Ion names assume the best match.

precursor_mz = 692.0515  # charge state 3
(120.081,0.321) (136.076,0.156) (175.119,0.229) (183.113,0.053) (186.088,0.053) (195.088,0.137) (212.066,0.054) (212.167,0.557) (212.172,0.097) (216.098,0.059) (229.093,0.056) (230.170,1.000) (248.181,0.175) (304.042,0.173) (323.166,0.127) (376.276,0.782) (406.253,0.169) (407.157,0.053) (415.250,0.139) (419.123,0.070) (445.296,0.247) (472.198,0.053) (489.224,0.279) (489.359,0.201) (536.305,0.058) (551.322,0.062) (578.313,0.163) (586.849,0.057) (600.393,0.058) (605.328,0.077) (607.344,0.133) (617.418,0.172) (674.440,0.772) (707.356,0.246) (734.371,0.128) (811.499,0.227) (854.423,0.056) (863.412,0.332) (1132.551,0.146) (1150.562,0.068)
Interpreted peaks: internal GQ at 186.088 | internal HG at 195.088 | cleaved tag at 230.170 | y1 at 376.276 | y5^2 at 406.253 | internal C(cam)EE at 419.123 | b2 at 445.296 | y2 at 489.359 | y3-NH3 at 600.393 | b3 at 605.328 | y3 at 617.418 | y4 at 674.440 | b4 at 734.371 | y5 at 811.499 | b5 at 863.412 | b8-H2O at 1132.551 | b8 at 1150.562
Plausible peptides:
1. SK(tmt)C(cam)EELSSLHGQLK(tmt) [high]
Explained intensity: 58% | Backbone bonds with an ion: 10 of 13 | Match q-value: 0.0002 | Observed mass: 2073.133 Da | Order not fixed by the main ion series: S1-K2, L6-S8

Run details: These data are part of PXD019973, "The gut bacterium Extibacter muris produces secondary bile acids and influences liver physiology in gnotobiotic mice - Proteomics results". Sampled organism(s): Mus musculus. Sample conditions: material: liver. Peptides were produced with trypsin as the protease. The spectra were recorded on Q Exactive HF.